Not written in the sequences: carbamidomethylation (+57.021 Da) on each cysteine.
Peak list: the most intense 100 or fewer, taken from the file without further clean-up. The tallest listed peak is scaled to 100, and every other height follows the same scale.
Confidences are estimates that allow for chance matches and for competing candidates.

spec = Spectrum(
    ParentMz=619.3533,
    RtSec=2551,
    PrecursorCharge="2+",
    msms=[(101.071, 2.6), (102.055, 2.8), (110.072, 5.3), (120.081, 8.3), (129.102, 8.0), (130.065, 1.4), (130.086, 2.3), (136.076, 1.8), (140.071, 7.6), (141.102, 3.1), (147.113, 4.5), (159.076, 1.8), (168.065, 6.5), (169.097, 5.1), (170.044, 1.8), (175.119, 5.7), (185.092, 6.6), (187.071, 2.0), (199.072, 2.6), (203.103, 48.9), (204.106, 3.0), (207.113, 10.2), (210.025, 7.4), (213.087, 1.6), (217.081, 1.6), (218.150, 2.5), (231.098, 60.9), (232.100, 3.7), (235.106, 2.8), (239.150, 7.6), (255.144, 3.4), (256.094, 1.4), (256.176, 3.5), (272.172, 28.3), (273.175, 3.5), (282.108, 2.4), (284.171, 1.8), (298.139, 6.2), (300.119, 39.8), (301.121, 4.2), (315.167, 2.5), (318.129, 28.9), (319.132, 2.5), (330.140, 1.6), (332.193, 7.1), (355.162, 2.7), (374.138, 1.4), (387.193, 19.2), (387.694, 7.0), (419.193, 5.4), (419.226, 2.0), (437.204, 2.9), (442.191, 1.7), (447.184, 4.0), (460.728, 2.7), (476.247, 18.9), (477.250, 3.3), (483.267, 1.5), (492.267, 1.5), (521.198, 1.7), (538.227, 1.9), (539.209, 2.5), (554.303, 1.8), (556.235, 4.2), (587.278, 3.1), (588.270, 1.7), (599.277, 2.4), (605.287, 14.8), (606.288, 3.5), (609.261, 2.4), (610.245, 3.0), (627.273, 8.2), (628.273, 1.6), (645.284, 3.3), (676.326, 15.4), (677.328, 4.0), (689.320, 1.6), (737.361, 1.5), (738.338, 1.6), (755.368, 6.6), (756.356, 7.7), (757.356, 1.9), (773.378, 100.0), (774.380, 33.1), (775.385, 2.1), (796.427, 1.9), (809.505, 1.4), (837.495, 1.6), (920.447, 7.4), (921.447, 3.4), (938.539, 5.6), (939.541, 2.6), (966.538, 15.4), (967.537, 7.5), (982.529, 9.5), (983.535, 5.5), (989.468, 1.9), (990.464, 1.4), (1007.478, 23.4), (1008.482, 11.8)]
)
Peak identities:
175.119  y1
272.172  y2
982.529  y9
256.176  b2
554.303  b5
837.495  b8
966.538  b9
255.144  y2-NH3
239.150  b2-NH3
809.505  a8
938.539  a9
102.055  imm E
273.175  y2 M+1
939.541  a9 M+1
967.537  b9 M+1
983.535  y9 M+1
Suggested sequence: VRPNSGIIEPR
Assignment confidence: more likely than not
Precursor neutral mass: 1236.692 Da

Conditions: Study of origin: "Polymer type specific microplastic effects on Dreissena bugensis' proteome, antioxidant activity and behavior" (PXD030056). The sample material stems from Dreissena rostriformis bugensis. Recorded for this sample: material: digestive gland. Proteolytic enzyme: trypsin. Data were collected on Q Exactive HF-X.